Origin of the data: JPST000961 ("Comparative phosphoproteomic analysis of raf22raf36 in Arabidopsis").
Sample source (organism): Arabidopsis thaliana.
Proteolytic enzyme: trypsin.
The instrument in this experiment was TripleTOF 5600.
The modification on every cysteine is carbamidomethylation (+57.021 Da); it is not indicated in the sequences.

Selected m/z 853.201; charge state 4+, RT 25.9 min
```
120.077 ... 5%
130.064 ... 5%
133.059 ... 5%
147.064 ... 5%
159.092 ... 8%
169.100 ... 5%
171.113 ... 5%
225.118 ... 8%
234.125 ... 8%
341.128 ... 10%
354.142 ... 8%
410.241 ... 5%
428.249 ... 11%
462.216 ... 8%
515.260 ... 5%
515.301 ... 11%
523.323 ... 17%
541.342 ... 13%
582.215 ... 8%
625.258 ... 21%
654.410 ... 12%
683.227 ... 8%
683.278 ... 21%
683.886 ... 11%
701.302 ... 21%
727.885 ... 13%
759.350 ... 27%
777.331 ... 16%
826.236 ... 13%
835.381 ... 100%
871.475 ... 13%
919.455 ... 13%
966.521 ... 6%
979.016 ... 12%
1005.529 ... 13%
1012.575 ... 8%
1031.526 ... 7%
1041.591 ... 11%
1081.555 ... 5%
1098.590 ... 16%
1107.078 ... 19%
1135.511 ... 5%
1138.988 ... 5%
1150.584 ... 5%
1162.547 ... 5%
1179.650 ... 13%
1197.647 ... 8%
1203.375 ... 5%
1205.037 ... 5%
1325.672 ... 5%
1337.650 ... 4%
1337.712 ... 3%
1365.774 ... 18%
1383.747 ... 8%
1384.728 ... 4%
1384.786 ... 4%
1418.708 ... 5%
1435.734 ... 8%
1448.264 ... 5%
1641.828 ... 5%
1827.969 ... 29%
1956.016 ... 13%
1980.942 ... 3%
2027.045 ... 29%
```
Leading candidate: LTAAAILGQDGSVWAQSNNFPQVKPEEIQGIK
Certainty: 90%
Modifications: none
Calculated monoisotopic mass: 3408.7678 Da
Cleavages seen: 10 of 31
Precursor neutral mass: 3408.775 Da
Stretches of unproven order: L1-A5, G8-S12, S17-F20, P21-V23, K24-K32
Explained peaks:
```
120.077 ... 5% = unknown
130.064 ... 5% = unknown
133.059 ... 5% = unknown
147.064 ... 5% = unknown
159.092 ... 8% = immonium W
169.100 ... 5% = unknown
171.113 ... 5% = unknown
225.118 ... 8% = unknown
234.125 ... 8% = unknown
341.128 ... 10% = unknown
354.142 ... 8% = unknown
410.241 ... 5% = b5-H2O
428.249 ... 11% = b5
462.216 ... 8% = unknown
515.260 ... 5% = unknown
515.301 ... 11% = unknown
523.323 ... 17% = b6-H2O
541.342 ... 13% = b6
582.215 ... 8% = unknown
625.258 ... 21% = unknown
654.410 ... 12% = b7
683.227 ... 8% = unknown
683.278 ... 21% = unknown
683.886 ... 11% = unknown
701.302 ... 21% = unknown
727.885 ... 13% = unknown
759.350 ... 27% = unknown
777.331 ... 16% = unknown
826.236 ... 13% = unknown
835.381 ... 100% = unknown
871.475 ... 13% = unknown
919.455 ... 13% = y25+++
966.521 ... 6% = unknown
979.016 ... 12% = unknown
1005.529 ... 13% = y18-NH3++
1012.575 ... 8% = unknown
1031.526 ... 7% = unknown
1041.591 ... 11% = y9
1081.555 ... 5% = b12-NH3
1098.590 ... 16% = b12
1107.078 ... 19% = y19++
1135.511 ... 5% = unknown
1138.988 ... 5% = unknown
1150.584 ... 5% = unknown
1162.547 ... 5% = unknown
1179.650 ... 13% = b13-H2O
1197.647 ... 8% = b13
1203.375 ... 5% = unknown
1205.037 ... 5% = unknown
1325.672 ... 5% = unknown
1337.650 ... 4% = unknown
1337.712 ... 3% = unknown
1365.774 ... 18% = y12
1383.747 ... 8% = b14
1384.728 ... 4% = b14 isotope
1384.786 ... 4% = unknown
1418.708 ... 5% = unknown
1435.734 ... 8% = unknown
1448.264 ... 5% = unknown
1641.828 ... 5% = unknown
1827.969 ... 29% = y16
1956.016 ... 13% = y17
1980.942 ... 3% = unknown
2027.045 ... 29% = y18
```